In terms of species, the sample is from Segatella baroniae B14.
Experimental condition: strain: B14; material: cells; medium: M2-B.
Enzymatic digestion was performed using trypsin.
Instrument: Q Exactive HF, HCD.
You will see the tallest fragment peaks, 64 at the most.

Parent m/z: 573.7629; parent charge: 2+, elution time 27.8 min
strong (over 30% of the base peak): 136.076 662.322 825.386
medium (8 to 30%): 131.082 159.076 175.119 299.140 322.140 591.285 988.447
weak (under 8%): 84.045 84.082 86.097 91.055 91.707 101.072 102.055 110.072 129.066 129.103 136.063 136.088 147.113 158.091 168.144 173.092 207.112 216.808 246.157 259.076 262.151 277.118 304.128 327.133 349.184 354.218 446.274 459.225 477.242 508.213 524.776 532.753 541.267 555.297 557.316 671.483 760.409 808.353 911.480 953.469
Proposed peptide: SAYYANQSSR (confident, 99%)
Mods: none
Elemental formula: C48H71N15O18
Calculated monoisotopic mass: 1145.5102 Da
Explained intensity: 76%
Backbone bonds with an ion: 8 of 9
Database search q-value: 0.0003
Protein's organism: Segatella baroniae
Measured neutral mass: 1145.511 Da
Stretches of unproven order: S1-A2
Annotated peaks:
- 84.045: immonium Q-NH3
- 101.072: immonium Q
- 131.082: a2+
- 136.076: immonium Y
- 158.091: y1-NH3+
- 159.076: b2+
- 175.119: y1+
- 262.151: y2+
- 299.140: internal-YY-CO
- 304.128: b3-H2O+
- 322.140: b3+
- 327.133: internal-YY
- 349.184: y3+
- 477.242: y4+
- 591.285: y5+
- 662.322: y6+
- 808.353: y7-NH3+
- 825.386: y7+
- 988.447: y8+